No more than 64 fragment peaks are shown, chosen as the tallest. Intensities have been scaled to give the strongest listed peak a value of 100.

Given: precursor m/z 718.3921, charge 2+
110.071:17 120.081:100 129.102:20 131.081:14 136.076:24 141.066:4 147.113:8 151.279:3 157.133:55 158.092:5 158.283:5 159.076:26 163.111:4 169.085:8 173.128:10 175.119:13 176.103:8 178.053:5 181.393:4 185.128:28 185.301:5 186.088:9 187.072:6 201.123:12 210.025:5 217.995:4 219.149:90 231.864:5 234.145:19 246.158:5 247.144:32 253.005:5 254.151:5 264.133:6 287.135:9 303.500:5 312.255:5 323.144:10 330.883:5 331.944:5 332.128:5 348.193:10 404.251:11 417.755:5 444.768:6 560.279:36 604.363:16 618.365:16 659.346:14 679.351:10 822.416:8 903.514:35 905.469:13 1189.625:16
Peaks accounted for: 120.081 -> immonium F | 219.149 -> a2 | 157.133 -> int(LA-CO) | 903.514 -> y9 | 247.144 -> b2 | 185.128 -> int(LA) | 159.076 -> int(TG) | 129.102 -> y1-H2O | 234.145 -> y2 | 1189.625 -> y12 | 604.363 -> y6 | 131.081 -> int(TG-CO) | 201.123 -> int(VT) | 404.251 -> y4 | 348.193 -> b3 | 173.128 -> int(VT-CO) | 186.088 -> int(GQ) | 287.135 -> int(TGQ) | 147.113 -> y1 | 187.072 -> int(GE) | 158.092 -> int(GQ-CO) | 141.066 -> int(TG-H2O)
Call: FVTGQGEISLAVSK
Reliability: confident
Other candidates: -
Elemental formula: C64H106N16O21; Calculated monoisotopic mass: 1434.7718 Da; Mass error: -1.5 ppm; Protein match: Photosystem II extrinsic protein O (psbO, P11472); Protein's organism: Synechococcus elongatus

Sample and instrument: In terms of species, the sample is from Synechococcus elongatus PCC 7942 = FACHB-805. Recorded for this sample: strain: PCC 7942; material: cells; genotype: sucrose export strain (CscB-SPS); extract: streptavidin-enriched biotinylated proteins; comparison: ManS-APEX2 bait versus parent strain without fusion. Peptides were generated by digestion with trypsin. The mass spectrometer was Q Exactive. Charge deconvolution was applied to those fragments whose charge was readable.